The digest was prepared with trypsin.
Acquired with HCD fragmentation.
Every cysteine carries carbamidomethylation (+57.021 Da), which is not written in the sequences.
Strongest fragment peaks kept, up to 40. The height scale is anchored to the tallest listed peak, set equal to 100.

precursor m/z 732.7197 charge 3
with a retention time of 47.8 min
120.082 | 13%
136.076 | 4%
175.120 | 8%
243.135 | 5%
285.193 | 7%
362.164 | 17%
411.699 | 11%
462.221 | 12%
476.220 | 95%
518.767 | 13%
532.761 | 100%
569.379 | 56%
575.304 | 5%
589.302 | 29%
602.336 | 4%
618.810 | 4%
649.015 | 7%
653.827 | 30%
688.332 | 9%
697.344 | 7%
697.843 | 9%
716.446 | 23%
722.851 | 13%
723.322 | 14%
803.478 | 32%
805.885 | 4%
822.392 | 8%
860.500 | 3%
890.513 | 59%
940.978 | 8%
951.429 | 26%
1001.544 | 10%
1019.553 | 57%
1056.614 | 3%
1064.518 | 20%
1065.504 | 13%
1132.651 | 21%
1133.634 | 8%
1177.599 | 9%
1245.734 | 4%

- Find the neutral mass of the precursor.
  The expression (m/z − 1.00728) × 3 evaluates to 2195.137 Da.

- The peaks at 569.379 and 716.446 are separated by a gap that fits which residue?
  The peaks are 147.067 apart, matching phenylalanine (F) with residue mass 147.068.

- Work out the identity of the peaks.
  {"175.120": "y1+", "569.379": "y5+", "285.193": "y5++", "716.446": "y6+", "803.478": "y7+", "890.513": "y8+", "1019.553": "y9+", "1132.651": "y10+", "1245.734": "y11+", "723.322": "b6+", "362.164": "b6++", "822.392": "b7+", "411.699": "b7++", "951.429": "b8+", "476.220": "b8++", "1064.518": "b9+", "532.761": "b9++", "1177.599": "b10+", "589.302": "b10++", "653.827": "b11++", "697.344": "b12++", "1001.544": "y9-H2O+", "688.332": "b12-H2O++", "805.885": "b14-NH3++", "243.135": "int EL", "120.082": "F immonium", "697.843": "b12++ iso1"}

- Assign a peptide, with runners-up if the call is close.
  DAQRHDVELLESSFPAILR
P(correct): 99%

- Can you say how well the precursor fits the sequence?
  The expected m/z is 732.7184, making the error +1.7 ppm.